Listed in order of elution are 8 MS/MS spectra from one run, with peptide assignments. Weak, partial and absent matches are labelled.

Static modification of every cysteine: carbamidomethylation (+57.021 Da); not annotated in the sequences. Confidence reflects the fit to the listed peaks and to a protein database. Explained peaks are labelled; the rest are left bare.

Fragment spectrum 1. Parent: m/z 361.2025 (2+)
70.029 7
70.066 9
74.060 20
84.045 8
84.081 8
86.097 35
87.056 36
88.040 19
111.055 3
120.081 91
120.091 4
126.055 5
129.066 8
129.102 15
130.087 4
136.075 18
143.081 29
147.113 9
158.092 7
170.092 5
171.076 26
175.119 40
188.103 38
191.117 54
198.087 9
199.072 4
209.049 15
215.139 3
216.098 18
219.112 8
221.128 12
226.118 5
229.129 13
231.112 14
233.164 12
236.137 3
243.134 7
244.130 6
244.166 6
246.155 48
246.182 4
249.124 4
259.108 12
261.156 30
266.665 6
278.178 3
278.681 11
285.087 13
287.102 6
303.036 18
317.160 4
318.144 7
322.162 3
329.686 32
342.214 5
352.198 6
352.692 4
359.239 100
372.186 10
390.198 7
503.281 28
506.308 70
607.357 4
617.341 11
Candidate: not identified

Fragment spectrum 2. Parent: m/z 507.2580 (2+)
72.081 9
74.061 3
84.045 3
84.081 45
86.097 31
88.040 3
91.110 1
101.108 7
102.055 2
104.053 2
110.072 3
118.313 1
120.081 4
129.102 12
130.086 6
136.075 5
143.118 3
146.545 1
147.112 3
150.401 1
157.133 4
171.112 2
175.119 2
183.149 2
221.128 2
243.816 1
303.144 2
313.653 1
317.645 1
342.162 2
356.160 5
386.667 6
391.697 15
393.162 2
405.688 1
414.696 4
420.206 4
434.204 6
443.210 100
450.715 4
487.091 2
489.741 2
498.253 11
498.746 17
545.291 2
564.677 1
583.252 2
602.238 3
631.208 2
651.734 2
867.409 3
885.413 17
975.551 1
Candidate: unidentified

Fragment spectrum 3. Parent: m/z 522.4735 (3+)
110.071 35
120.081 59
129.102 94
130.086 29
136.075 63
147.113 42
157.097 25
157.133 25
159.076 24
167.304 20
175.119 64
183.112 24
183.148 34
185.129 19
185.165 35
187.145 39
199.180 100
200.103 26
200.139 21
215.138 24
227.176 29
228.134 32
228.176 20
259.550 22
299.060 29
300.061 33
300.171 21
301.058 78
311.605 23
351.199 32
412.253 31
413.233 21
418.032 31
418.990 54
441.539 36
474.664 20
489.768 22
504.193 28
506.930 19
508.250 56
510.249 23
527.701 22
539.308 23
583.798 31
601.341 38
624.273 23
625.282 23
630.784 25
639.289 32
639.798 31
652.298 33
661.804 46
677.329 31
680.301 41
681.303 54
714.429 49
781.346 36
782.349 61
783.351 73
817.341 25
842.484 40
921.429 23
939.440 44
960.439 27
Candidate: no peptide assigned

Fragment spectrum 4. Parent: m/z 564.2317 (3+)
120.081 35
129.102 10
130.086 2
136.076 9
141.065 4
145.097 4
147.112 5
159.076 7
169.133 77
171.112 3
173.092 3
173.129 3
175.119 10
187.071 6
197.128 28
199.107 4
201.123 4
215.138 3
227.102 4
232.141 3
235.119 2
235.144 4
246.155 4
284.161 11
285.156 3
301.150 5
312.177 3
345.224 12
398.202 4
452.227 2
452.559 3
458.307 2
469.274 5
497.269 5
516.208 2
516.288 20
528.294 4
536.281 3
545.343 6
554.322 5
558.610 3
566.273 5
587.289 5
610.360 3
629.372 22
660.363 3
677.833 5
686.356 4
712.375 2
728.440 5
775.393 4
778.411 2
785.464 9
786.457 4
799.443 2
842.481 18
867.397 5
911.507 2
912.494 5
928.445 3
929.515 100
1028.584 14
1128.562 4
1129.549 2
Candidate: none found

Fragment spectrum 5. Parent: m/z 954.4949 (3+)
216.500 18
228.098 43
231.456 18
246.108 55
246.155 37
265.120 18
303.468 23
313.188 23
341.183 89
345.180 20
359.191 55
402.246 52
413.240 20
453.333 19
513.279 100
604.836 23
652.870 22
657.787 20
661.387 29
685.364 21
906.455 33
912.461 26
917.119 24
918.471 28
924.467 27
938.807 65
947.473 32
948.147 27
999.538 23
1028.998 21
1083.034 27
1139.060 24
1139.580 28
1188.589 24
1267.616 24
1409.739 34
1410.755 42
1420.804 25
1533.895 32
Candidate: none found

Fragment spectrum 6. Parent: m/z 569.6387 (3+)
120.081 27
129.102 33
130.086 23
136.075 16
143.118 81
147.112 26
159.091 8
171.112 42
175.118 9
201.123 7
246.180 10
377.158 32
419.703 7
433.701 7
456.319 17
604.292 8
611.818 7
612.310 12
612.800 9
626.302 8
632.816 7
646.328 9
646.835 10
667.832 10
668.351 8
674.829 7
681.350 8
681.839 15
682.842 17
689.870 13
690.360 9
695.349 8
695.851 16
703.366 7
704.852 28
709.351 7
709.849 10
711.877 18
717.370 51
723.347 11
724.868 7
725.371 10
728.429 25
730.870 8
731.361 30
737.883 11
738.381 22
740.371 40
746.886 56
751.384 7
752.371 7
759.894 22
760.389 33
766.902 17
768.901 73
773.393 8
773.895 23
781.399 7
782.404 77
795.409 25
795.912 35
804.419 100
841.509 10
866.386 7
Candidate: none found

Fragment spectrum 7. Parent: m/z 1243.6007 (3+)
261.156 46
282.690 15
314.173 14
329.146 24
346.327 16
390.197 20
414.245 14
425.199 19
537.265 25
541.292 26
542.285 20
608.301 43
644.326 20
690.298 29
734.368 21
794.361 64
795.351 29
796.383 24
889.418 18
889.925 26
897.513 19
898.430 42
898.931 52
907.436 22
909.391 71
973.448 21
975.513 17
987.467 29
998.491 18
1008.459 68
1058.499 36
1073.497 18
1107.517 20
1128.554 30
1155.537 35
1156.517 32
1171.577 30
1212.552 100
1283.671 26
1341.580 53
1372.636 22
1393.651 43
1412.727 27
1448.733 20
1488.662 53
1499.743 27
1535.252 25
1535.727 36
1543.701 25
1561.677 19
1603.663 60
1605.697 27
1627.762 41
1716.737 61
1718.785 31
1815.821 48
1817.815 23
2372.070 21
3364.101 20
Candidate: none found
Some peaks fit a peptide that may have been co-isolated: QAELVVKEEGTVEEGNTVVLDFEGFVDGEAFEGGK, 3+, precursor 1243.27. Ions: y3 261.16, b3 329.15, y4 390.20, y5 537.27, y6 608.30, y9 909.39, y10 1008.46, y11 1155.54, y12 1212.55, b13 1412.73, y14 1488.66

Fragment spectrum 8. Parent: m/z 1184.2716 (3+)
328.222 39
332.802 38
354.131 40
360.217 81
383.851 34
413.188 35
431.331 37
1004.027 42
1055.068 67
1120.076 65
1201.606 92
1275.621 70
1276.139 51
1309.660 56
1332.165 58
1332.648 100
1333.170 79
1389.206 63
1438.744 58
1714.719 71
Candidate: unidentified

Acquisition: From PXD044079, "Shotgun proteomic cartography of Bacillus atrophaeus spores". Species sampled: Bacillus atrophaeus ATCC 9372. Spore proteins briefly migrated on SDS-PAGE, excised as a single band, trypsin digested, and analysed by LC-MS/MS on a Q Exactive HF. Proteolysis was carried out with trypsin. Instrument for these spectra: Q Exactive HF.